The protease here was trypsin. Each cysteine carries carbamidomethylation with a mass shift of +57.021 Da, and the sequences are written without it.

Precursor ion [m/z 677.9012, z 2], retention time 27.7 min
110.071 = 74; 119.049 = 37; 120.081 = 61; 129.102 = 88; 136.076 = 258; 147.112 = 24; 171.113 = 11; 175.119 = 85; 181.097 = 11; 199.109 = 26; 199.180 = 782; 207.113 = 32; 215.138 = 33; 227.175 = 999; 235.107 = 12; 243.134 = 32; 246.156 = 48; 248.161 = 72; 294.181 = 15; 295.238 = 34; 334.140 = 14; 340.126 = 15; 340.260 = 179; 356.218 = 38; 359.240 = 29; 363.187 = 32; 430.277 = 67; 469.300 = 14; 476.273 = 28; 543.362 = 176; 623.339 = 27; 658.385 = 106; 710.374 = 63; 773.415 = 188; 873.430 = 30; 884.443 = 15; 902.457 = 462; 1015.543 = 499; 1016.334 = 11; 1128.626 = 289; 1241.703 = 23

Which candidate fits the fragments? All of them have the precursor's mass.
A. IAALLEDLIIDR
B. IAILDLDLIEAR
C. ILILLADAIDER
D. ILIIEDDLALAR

D (ILIIEDDLALAR). For the b and y ions, the match counts are 2 for A, 3 for B, 7 for C and 13 for D.

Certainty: 0.99
Fragment annotation:
175.119	y1
199.180	a2
215.138	int. IE-CO
227.175	b2
243.134	int. IE
246.156	y2
340.260	b3
356.218	int. IIE
359.240	y3
430.277	y4
469.300	int. LIIE
543.362	y5
658.385	y6
773.415	y7
884.443	y8-H2O
902.457	y8
1015.543	y9
1128.626	y10
1241.703	y11